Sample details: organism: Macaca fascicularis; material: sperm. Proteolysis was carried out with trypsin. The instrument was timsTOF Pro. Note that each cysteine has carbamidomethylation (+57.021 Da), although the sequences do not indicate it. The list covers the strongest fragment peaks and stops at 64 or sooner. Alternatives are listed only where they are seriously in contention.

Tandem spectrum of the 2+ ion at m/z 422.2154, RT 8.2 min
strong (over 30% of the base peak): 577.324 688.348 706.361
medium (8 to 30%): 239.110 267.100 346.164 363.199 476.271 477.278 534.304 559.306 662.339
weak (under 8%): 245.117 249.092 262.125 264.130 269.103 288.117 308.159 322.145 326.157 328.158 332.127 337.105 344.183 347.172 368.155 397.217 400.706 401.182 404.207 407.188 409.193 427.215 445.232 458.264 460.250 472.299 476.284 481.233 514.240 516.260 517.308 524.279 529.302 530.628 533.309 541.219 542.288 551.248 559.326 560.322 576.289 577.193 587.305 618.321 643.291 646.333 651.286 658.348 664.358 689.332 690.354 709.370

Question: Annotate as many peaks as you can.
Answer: {"706.361": "y(6)", "577.324": "y(5)", "688.348": "y(6)-H2O", "346.164": "y(3)-NH3", "239.110": "a(2)", "363.199": "y(3)", "368.155": "b(3)", "481.233": "b(4)", "689.332": "y(6)-NH3", "249.092": "b(2)-H2O", "326.157": "b(6)-H2O^2+", "559.326": "y(5)-H2O", "458.264": "y(4)-H2O", "476.284": "y(4)"}

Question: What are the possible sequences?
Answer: HETLTSR
Estimated probability: 0.85

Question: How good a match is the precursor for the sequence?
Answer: The error is -9.9 ppm, given a calculated m/z of 422.2196.

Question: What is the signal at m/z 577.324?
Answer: Identity of m/z 577.324: y(5) - the last 5 residues (TLTSR), charge 1+.

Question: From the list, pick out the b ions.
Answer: b3 and b4.